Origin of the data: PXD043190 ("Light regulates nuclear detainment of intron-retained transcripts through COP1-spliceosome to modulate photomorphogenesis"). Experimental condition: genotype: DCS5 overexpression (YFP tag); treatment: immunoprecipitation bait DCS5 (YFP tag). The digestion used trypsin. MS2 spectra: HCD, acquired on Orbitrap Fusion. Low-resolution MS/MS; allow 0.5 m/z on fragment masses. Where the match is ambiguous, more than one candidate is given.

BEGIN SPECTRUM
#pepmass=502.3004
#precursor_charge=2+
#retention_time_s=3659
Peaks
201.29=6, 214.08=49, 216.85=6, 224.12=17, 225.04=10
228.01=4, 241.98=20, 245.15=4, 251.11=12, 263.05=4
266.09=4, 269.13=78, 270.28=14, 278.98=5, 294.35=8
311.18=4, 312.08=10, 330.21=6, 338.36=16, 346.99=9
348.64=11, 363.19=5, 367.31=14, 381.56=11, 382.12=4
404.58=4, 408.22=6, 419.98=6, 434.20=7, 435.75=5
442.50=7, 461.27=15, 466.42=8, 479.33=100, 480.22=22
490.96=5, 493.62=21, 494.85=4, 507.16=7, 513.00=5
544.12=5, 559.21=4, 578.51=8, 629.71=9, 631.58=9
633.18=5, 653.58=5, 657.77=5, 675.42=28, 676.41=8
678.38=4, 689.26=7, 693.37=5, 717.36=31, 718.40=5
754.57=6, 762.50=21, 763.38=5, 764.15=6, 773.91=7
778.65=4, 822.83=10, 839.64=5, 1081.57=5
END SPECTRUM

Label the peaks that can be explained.
- 269.13: y2
- 479.33: y4
- 578.51: y5
- 675.42: y6
- 338.36: y6++
- 762.50: y7
- 251.11: y2-H2O
- 461.27: y4-H2O
- 224.12: b2-H2O
- 311.18: b3-H2O
- 312.08: b3-NH3
- 408.22: b4-H2O
- 717.36: b7-H2O
- 214.08: a2
- 493.62: precursor-H2O++
- 480.22: y4 isotope
- 676.41: y6 isotope
- 763.38: y7 isotope

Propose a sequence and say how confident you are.
QISPVPIHL
Est. probability: 99%
Also possible: none

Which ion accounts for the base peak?
m/z: 479.33 | Ion: y4 | Description: the last 4 residues (PIHL), charge 1+